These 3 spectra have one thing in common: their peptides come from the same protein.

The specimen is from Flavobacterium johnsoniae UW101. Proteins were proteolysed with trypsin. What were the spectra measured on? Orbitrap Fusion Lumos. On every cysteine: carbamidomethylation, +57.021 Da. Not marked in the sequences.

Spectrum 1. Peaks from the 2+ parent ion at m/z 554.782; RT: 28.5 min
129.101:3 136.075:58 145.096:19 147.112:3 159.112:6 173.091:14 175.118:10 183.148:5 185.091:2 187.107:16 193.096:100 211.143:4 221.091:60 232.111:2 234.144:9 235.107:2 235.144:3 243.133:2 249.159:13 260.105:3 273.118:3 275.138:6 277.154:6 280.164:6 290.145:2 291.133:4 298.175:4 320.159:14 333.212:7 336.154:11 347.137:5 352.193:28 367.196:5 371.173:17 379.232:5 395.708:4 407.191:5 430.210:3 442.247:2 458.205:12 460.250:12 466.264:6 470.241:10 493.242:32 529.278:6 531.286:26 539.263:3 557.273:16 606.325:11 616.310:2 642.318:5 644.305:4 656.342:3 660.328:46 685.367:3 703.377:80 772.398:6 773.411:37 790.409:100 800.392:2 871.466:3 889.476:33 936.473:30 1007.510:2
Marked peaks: y1 175.118, y2 290.145, y4 460.250, y5 531.286, y6 660.328, y7 773.411, y8 936.473, y9 1007.510, b2 173.091, b3 336.154, y2-NH3 273.118, y6-H2O 642.318, a2 145.096, immonium Y 136.075
ID: TAYLEAGIDR
Est. probability: 0.99
Other contenders: none
Further peaks fit a co-eluting peptide: GYVSPICVSK, charge 2, m/z 555.28; its peaks: y1 147.112, b2 221.091, y2 234.144, b3 320.159, y3 333.212, b4 407.191, y4 493.242, y5 606.325, y6 703.377, y7 790.409, y8 889.476

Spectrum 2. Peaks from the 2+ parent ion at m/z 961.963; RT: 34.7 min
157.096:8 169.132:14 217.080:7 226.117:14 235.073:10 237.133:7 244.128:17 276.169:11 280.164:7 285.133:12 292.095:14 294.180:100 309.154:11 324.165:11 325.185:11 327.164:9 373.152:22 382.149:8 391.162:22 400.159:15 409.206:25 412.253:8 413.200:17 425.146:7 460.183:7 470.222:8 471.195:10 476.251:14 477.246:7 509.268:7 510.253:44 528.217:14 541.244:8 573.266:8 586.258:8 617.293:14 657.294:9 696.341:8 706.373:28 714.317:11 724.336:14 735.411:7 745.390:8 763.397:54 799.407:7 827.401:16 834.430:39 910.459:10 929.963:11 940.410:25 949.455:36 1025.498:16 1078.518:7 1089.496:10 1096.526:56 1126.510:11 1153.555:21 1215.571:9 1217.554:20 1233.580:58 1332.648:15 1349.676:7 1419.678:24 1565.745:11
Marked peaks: y2 294.180, y3 409.206, y4 510.253, y6 706.373, y7 763.397, y8 834.430, y9 949.455, y10 1096.526, y11 1233.580, y11^2+ 617.293, y12 1332.648, y13 1419.678, b2 157.096, b3 244.128, b4 391.162, b8 827.401, b10 1089.496, b12 1217.554, y2-H2O 276.169, y7-H2O 745.390, y10-H2O 1078.518, y11-H2O 1215.571, b3-H2O 226.117, b4-CH4SO 327.164, b4-H2O 373.152, b6-H2O 573.266, b10-CH4SO 1025.498, b12-CH4SO 1153.555, b14-CH4SO 1349.676, b16-CH4SO 1565.745, a8 799.407, prec-CH4SO^2+ 929.963, TD internal 217.080, SM(ox) internal 235.073, VH internal 237.133, HF internal 285.133, GSM(ox) internal 292.095, SVH internal 324.165, AGPV internal 325.185, HFD internal 400.159, PVTD internal 413.200, HFDA internal 471.195
ID: VGSM(ox)ISVHFDAGPVTDFK
Est. probability: 0.99
Other contenders: none

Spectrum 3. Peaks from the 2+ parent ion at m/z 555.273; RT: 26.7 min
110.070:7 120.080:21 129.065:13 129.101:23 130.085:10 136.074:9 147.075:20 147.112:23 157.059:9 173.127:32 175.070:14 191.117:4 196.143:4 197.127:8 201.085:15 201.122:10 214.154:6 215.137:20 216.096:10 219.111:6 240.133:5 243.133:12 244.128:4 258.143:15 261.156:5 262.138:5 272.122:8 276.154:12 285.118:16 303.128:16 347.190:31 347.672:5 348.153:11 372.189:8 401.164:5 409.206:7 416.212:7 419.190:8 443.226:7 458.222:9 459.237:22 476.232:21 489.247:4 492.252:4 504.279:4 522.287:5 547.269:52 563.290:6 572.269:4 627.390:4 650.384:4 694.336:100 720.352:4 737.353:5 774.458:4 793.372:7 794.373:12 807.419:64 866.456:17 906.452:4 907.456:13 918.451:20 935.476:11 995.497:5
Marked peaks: y1 147.112, y2 276.154, y3 347.190, y4 476.232, y5 547.269, y6 694.336, y6^2+ 347.672, y7 807.419, y8 935.476, b2 175.070, b3 303.128, b4 416.212, y1-H2O 129.101, y1-NH3 130.085, y2-H2O 258.143, y4-H2O 458.222, y8-NH3 918.451, y8-H2O^2+ 459.237, b2-H2O 157.059, b3-H2O 285.118, a2 147.075, FA-CO internal 191.117, AE internal 201.085, SQ internal 216.096, FA internal 219.111, LF internal 261.156, AEA internal 272.122, FAE internal 348.153, AEAE internal 401.164, FAEA internal 419.190, immonium F 120.080
ID: SSQLFAEAEK
Est. probability: 0.99
Other contenders: none

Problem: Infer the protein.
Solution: Glutamate-1-semialdehyde 2,1-aminomutase (hemL, A5FIM3).

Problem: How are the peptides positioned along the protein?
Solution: SSQLFAEAEK (6-15), TAYLEAGIDR (331-340), VGSMISVHFDAGPVTDFK (354-371).

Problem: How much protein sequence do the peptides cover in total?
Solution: 9% coverage, from 38 of 428 residues.